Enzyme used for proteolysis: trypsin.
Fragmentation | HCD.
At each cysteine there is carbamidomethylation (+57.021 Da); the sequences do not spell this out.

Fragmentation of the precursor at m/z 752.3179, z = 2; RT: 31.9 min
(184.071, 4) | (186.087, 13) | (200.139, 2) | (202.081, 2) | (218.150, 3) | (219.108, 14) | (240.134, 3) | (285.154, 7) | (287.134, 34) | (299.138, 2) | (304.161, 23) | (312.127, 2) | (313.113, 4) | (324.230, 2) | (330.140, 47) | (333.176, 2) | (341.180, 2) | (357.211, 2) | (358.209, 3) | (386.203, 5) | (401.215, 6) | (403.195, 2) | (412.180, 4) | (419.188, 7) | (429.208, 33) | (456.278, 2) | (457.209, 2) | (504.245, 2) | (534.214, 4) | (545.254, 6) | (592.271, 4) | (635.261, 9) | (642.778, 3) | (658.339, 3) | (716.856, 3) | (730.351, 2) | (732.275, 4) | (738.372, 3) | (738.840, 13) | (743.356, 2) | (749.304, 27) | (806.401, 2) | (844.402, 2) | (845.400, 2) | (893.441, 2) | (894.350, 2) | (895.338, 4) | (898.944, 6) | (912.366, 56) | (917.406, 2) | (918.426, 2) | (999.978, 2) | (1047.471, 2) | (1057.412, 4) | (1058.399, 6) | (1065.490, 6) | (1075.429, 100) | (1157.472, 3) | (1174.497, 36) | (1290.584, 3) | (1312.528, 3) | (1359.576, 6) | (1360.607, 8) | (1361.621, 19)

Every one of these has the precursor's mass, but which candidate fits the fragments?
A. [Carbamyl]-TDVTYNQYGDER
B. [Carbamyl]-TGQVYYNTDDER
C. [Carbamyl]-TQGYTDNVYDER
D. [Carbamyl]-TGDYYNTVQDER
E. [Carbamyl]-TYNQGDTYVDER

It's B: [Carbamyl]-TGQVYYNTDDER.

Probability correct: 99%
Annotated peaks: 304.161 = y2 | 419.188 = y3 | 534.214 = y4 | 635.261 = y5 | 749.304 = y6 | 912.366 = y7 | 1075.429 = y8 | 1174.497 = y9 | 1359.576 = y11 | 202.081 = b2 | 330.140 = b3 | 429.208 = b4 | 592.271 = b5 | 287.134 = y2-NH3 | 732.275 = y6-NH3 | 894.350 = y7-H2O | 895.338 = y7-NH3 | 1057.412 = y8-H2O | 1058.399 = y8-NH3 | 1157.472 = y9-NH3 | 642.778 = y10-H2O^2 | 184.071 = b2-H2O | 312.127 = b3-H2O | 313.113 = b3-NH3 | 412.180 = b4-NH3 | 401.215 = a4 | 186.087 = internal-GQ | 285.154 = internal-GQV